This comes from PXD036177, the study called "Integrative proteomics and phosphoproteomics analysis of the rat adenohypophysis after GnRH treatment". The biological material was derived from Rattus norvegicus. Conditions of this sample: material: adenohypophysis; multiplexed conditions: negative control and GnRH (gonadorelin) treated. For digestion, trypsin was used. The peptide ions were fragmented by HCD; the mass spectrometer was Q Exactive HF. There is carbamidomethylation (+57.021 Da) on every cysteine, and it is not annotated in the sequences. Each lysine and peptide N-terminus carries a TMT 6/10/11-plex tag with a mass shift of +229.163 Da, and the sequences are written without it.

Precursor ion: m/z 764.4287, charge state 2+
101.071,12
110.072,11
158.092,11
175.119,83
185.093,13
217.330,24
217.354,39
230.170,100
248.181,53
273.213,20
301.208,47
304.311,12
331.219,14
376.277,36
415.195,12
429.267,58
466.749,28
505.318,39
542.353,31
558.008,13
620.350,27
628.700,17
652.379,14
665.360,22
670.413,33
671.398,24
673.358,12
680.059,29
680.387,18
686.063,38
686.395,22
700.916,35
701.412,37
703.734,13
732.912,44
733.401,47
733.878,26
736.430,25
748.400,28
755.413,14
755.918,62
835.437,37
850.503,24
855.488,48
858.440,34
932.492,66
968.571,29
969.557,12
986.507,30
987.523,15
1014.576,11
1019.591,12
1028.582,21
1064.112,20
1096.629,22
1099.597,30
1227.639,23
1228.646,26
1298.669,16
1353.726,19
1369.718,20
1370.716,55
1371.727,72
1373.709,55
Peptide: AQLQGQLQQER
Confidence: 99%
Close rivals: none
Modified residues: only the fixed ones
Precursor mass error: +4.0 ppm
Share of listed intensity explained: 39%
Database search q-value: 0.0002
Measured neutral mass: 1526.843 Da
Stretches of unproven order: G5-Q6, Q9-E10
Annotation: 230.170 (intact tag); 175.119 (y1); 755.918 (precursor-NH3^2); 429.267 (b2); 855.488 (b6); 301.208 (b1); 858.440 (y7); 670.413 (b4); 542.353 (b3); 986.507 (y8); 1099.597 (y9); 968.571 (b7); 1228.646 (y10 13C); 1227.639 (y10); 1096.629 (b8); 273.213 (a1); 1353.726 (b10); 755.413 (precursor-H2O^2); 101.071 (imm. Q); 673.358 (y5); 415.195 (y3-NH3); 158.092 (y1-NH3)